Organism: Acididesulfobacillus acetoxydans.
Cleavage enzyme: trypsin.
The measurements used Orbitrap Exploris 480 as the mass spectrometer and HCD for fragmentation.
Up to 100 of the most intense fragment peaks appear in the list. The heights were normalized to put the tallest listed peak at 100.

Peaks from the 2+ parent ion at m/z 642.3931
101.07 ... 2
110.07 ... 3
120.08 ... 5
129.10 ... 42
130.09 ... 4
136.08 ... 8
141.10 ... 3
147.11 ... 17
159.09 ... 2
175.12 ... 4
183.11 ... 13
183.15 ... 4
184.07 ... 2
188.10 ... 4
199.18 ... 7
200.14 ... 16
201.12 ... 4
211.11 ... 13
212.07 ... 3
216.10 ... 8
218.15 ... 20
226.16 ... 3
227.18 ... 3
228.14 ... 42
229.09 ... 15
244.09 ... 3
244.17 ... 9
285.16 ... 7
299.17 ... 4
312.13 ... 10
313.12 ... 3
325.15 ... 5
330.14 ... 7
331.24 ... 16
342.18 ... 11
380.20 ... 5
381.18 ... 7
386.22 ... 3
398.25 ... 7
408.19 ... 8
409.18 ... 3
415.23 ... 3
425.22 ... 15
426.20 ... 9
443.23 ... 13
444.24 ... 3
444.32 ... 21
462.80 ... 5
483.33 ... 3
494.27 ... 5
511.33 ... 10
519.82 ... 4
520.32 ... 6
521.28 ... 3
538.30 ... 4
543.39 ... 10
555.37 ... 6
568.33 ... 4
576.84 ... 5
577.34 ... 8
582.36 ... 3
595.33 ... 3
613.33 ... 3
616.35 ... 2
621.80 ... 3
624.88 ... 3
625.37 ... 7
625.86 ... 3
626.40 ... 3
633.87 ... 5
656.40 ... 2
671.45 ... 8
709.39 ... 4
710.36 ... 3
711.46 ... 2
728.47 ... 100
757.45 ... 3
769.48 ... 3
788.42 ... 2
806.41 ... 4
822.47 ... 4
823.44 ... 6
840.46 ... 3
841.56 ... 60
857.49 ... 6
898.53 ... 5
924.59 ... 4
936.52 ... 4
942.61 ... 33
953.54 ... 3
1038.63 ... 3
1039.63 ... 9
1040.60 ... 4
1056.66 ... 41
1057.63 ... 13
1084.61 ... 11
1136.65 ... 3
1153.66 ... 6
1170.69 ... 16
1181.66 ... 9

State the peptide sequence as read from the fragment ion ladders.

The precursor ion (m/z 642.3931, charge 2+) has a neutral mass of 1282.772 Da.

y series, read from the C-terminus, starting from water plus a proton (19.018):
y1 147.11: +128.09 = K
y2 218.15: +71.04 = A
y3 331.24: +113.09 = L/I
y4 444.32: +113.08 = L/I
y5 543.39: +99.07 = V
y6 671.45: +128.06 = Q
y7 728.47: +57.02 = G
y8 841.56: +113.09 = L/I
y9 942.61: +101.05 = T
y10 1056.66: +114.05 = N
y11 1170.69: +114.03 = N
Subtract the last y ion from the whole peptide (MH+): 113.09 = L/I

The b series goes from the N-terminus, and its starting value is a proton (1.007):
b2 228.14: +227.13 = tentatively A + R, or L/I + N, or Q + V, order unknown
b3 342.18: +114.04 = N
b4 443.23: +101.05 = T
b6 613.33: +170.10 = tentatively A + V, or G + L/I, order unknown
b8 840.46: +227.13 = tentatively A + R, or L/I + N, or Q + V, order unknown
b9 953.54: +113.08 = L/I
Step from the final b ion to the whole peptide (MH+ - H2O): 312.23 = an unassigned stretch

The matched peptide reads INNTLGQVLLAK and has a calculated mass of 1282.761 Da. Caveat: nothing in these steps tells L from I.

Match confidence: confident, 99%
Annotated peaks:
y1	147.11
y2	218.15
y3	331.24
y4	444.32
y5	543.39
y6	671.45
y7	728.47
y8	841.56
y9	942.61
y10	1056.66
y11	1170.69
b2	228.14
b3	342.18
b4	443.23
b6	613.33
b8	840.46
b9	953.54
y1-H2O	129.10
y1-NH3	130.09
y2-NH3	201.12
y9-H2O	924.59
y9-H2O^2	462.80
y10-H2O	1038.63
y10-NH3	1039.63
y10-H2O^2	519.82
y10-NH3^2	520.32
y11-NH3	1153.66
y11-H2O^2	576.84
y11-NH3^2	577.34
b2-NH3	211.11
b3-NH3	325.15
b4-H2O	425.22
b4-NH3	426.20
b5-H2O	538.30
b6-H2O	595.33
b8-NH3	823.44
b9-NH3	936.52
a2	200.14
a4	415.23
parent-NH3^2	633.87
internal NT-CO	188.10
internal LL-CO	199.18
internal NT	216.10
internal LL	227.18
internal NN	229.09
internal GQV	285.16
internal LGQ	299.17
internal NNT-H2O	312.13
internal NNT	330.14
immonium Q	101.07
Apparently also in the isolation window: AKWELVEALPK (2+), giving y2 244.17, b3 386.22, y6 656.40, y7 769.48, y8 898.53, y9 1084.61